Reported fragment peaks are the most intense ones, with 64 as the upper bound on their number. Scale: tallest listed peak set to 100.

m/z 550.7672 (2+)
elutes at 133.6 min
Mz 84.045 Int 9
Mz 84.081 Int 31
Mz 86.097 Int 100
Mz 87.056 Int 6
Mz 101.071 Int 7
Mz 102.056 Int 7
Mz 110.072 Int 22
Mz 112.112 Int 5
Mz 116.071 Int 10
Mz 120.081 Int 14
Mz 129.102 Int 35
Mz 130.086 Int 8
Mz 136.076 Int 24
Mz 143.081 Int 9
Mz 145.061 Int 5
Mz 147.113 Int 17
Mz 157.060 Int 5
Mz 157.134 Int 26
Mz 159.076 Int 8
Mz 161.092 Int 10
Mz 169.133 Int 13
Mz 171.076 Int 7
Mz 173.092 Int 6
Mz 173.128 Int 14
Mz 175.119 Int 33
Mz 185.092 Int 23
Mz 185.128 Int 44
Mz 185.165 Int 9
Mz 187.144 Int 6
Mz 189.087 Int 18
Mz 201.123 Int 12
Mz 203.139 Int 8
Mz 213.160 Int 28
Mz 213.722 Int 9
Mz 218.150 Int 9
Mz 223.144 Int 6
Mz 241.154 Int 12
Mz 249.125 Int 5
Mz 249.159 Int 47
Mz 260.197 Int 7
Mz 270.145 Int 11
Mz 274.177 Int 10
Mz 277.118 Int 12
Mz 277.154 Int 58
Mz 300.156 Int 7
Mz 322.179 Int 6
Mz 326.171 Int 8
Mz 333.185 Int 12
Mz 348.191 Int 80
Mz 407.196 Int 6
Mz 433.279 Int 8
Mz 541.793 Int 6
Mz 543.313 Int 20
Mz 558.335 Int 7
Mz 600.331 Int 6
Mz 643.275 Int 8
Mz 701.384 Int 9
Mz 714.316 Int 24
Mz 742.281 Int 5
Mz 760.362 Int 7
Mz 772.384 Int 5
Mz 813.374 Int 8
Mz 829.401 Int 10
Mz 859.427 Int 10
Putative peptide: [Acetyl]-AASGGGDPLDAK - very high
Formula: C45H73N13O19 | Theoretical neutral mass: 1099.5146 Da | Precursor error: +4.8 ppm | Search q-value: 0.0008 | Taxon: Callithrix jacchus | Measured neutral mass: 1099.520 Da
Identified fragments: {"84.08": "Imm-K-NH3", "86.10": "Imm-L/I", "129.10": "y1-H2O+", "130.09": "y1-NH3+", "147.11": "y1+", "185.09": "b2+", "201.12": "y2-NH3+", "218.15": "y2+", "300.16": "int LDA", "326.17": "int DPL", "543.31": "y5+", "772.38": "y8+", "829.40": "y9+"}

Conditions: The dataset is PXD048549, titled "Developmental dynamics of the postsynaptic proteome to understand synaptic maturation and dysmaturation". The study's record names Callithrix jacchus and Mus musculus. Recorded for this sample: health: normal; time: adult; extract: postsynaptic density fraction. For digestion, trypsin was used. For these measurements the instrument was Q Exactive HF-X and fragmentation was done by HCD.